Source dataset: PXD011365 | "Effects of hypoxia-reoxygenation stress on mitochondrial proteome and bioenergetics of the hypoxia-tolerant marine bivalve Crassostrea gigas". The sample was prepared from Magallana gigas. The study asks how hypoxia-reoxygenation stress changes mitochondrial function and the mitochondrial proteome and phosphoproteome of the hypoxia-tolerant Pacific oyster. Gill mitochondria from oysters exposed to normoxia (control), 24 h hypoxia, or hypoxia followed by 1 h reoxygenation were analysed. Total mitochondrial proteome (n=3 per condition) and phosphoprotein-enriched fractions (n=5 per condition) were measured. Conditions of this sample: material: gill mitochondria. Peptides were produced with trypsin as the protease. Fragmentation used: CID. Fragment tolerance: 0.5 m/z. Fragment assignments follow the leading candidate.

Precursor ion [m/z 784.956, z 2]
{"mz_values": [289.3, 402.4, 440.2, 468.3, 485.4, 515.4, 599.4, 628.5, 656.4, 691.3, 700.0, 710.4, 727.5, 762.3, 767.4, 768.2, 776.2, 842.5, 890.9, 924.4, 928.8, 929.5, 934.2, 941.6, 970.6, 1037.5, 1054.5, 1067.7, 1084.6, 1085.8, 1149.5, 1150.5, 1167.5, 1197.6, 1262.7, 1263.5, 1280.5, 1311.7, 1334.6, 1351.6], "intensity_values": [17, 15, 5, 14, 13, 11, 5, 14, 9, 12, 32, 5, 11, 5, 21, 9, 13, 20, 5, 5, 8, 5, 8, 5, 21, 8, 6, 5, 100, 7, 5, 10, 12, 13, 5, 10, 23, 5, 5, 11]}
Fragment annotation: y3 +AAK (289.3), y4 +L (402.4), y5 +L (515.4), y6 +L (628.5), y7 +V (727.5), y9 +QD (970.6), y10 +N (1084.6), y11 +I (1197.6), y12 +N (1311.7), y12^2 (656.4), y13^2 +S (700.0), b5 (485.4), b9 (941.6), b10 +L (1054.5), b11 +L (1167.5), b12 +L (1280.5), b13 +A (1351.6), y10-17 (1067.7), b5-17 (468.3), b9-17 (924.4), b10-17 (1037.5), b11-18 (1149.5), b12-18 (1262.7), b13-17 (1334.6), y8 or b8 (842.5), precursor-18^2 (776.2), y10 M+1 (1085.8)
Proposed peptides:
1) GLSNINQDVLLLAAK 99%
Modified residues: none
Molecular formula: C69H121N19O22
Intensity explained: 79%
Bond coverage: 11 of 14
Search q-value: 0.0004
Neutral mass: 1567.897 Da